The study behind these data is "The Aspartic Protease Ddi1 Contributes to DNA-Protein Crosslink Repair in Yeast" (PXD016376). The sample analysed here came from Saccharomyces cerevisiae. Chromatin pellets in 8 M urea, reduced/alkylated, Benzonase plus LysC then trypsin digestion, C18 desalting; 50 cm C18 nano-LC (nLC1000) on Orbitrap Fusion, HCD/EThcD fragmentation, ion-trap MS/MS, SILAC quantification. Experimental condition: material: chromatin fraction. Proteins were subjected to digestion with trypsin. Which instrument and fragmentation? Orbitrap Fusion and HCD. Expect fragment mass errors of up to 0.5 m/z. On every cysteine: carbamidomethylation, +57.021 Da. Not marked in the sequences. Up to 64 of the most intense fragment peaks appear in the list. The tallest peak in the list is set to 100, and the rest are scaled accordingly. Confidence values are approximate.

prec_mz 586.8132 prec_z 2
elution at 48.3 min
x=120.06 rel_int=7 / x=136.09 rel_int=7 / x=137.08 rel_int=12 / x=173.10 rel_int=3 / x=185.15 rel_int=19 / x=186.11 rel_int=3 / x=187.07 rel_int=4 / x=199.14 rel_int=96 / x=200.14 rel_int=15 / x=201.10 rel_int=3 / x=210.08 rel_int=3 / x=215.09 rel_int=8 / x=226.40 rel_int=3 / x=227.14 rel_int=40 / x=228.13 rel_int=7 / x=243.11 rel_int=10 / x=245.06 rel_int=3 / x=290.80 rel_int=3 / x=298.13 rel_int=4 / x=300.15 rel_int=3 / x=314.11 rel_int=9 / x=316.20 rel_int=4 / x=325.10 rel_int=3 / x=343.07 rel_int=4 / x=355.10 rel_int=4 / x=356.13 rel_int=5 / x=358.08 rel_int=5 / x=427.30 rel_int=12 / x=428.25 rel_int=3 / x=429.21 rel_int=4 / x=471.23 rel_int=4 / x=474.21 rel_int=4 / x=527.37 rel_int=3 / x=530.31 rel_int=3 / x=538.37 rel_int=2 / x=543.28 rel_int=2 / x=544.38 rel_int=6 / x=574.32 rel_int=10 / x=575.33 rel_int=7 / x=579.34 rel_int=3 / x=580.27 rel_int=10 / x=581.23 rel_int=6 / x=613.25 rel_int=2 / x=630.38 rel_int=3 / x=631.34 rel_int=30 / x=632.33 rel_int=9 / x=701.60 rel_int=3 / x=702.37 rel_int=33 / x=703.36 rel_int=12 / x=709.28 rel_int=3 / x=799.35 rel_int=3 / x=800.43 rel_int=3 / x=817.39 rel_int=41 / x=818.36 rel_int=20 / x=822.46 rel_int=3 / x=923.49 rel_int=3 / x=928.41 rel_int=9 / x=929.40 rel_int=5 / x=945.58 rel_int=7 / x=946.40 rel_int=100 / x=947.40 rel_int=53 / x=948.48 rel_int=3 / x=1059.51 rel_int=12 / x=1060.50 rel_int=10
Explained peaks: 185.15 = y1+ +R(+10); 314.11 = y2+ +E; 427.30 = y3+ +I; 574.32 = y4+ +F; 631.34 = y5+ +G; 316.20 = y5++; 702.37 = y6+ +A; 817.39 = y7+ +D; 946.40 = y8+ +E; 1059.51 = y9+ +L; 530.31 = y9++; 227.14 = b2+ +LL; 356.13 = b3+ +E; 471.23 = b4+ +D; 613.25 = y5-H2O+; 799.35 = y7-H2O+; 928.41 = y8-H2O+; 199.14 = a2+; 120.06 = imm(F); 428.25 = y3+ iso1; 632.33 = y5+ iso1; 703.36 = y6+ iso1; 818.36 = y7+ iso1; 947.40 = y8+ iso1; 1060.50 = y9+ iso1
Candidate: LLEDAGFIER(+10) [99%]
PTMs: a heavy SILAC label on R10; Elemental formula: C46[13C]6H83N9[15N]4O17; Calculated monoisotopic mass: 1171.6113 Da; Error: +0.5 ppm; Backbone bonds with an ion: 9 of 9; From protein: SEC14 cytosolic factor (SEC14, P24280); Location: 43-52; Species: Saccharomyces cerevisiae; Measured neutral mass: 1171.612 Da; Order not fixed by the main ion series: none